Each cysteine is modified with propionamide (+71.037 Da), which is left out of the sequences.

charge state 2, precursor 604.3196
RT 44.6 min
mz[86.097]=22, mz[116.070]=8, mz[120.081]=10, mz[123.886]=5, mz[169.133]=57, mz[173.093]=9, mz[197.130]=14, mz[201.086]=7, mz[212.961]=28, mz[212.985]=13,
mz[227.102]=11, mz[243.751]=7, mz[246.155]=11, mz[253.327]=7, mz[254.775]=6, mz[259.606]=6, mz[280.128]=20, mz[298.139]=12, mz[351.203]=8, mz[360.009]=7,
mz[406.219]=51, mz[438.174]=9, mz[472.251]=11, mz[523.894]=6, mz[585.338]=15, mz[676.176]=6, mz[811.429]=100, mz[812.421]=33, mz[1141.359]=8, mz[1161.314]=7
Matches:
  EAPVPELPEAR, firm
Calculated mass: 1206.6245 Da
Precursor error: +0.2 ppm
Explained intensity: 66%
Bond coverage: 6 of 10
Protein match: Ladinin 1 (LAD1, A0A3S5ZP82)
Neutral mass: 1206.625 Da
Ion assignments: 246.155 = y2 | 472.251 = y4 | 585.338 = y5 | 811.429 = y7 | 406.219 = y7²⁺ | 201.086 = b2 | 298.139 = b3 | 280.128 = b3-H2O | 173.093 = a2 | 169.133 = int PV-CO | 197.130 = int PV | 227.102 = int PE | 86.097 = imm L/I

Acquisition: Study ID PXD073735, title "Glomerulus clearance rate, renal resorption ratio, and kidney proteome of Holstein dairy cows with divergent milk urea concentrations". Species sampled: Bos taurus. Peptides were produced with trypsin as the protease. The data come from Q Exactive HF.